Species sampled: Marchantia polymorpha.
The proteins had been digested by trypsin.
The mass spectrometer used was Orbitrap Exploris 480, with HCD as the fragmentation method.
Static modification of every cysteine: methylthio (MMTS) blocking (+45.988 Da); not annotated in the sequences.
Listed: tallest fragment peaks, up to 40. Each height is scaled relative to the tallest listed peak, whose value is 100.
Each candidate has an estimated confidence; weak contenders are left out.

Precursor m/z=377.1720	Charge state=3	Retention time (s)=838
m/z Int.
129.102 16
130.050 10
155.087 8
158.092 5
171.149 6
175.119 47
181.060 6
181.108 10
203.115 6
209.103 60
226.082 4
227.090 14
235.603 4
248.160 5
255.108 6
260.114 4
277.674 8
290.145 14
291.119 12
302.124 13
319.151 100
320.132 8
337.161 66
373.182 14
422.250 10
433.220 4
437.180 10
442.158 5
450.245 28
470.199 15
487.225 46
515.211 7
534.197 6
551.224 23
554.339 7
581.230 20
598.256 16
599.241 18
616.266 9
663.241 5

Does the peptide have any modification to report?
Yes (oxidation on M7).

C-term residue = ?
Arginine (R).

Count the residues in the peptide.
Its length is 9 residues.

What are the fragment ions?
y1-NH3 158.092 | y1 175.119 | a2 181.108 | b2 209.103 | y2 290.145 | b3-H2O 319.151 | b3-NH3 320.132 | b3 337.161 | y3-CH4SO 373.182 | a4 422.250 | b4-NH3 433.220 | y3 437.180 | b4 450.245 | y4-CH4SO 487.225 | y4-NH3 534.197 | y4 551.224 | y5-CH4SO 616.266 | y5-NH3 663.241

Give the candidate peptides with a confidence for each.
HAQLENM[Oxidation]DR
Match probability: 0.99

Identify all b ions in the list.
b2, b3 and b4.

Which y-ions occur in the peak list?
y1, y2, y3 and y4.

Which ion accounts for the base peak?
The signal at m/z 319.151 corresponds to b3-H2O, namely the first 3 residues (HAQ), charge 1+ after loss of water.